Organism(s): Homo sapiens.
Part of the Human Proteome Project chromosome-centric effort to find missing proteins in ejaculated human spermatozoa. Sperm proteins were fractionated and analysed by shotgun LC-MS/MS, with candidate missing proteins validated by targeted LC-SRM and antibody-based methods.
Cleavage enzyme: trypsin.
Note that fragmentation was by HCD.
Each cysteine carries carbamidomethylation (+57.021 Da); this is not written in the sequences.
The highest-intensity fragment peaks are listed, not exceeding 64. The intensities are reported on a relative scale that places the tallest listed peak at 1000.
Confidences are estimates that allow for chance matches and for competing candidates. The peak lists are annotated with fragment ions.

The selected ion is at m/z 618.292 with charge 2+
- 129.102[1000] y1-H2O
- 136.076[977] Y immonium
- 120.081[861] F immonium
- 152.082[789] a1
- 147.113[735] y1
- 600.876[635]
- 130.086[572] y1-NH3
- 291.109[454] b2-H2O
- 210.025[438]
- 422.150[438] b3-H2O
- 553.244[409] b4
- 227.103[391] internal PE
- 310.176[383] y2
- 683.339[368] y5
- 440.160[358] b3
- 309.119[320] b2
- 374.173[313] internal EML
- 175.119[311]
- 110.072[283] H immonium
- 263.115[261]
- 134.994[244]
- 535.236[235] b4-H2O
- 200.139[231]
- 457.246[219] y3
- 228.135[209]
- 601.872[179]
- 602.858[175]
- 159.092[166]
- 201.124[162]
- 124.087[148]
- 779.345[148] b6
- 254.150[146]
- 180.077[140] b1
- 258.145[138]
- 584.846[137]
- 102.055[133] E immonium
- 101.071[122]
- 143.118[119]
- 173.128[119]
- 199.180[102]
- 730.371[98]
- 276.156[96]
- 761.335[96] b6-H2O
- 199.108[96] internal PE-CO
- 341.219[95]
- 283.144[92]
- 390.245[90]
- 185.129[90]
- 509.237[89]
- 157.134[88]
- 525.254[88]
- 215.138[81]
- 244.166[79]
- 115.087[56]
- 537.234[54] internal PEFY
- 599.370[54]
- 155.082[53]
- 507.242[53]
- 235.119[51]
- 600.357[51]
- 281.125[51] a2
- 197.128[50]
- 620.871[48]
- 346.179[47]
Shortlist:
1) [Acetyl]-HEMLPEFYK (near certain, 99%)
Modifications: acetylation on the N-terminus
Theoretical neutral mass: 1234.5692 Da
Matched intensity: 64%
Bond coverage: 7 of 8
Protein: Cullin-associated NEDD8-dissociated protein 1 (CAND1, Q86VP6)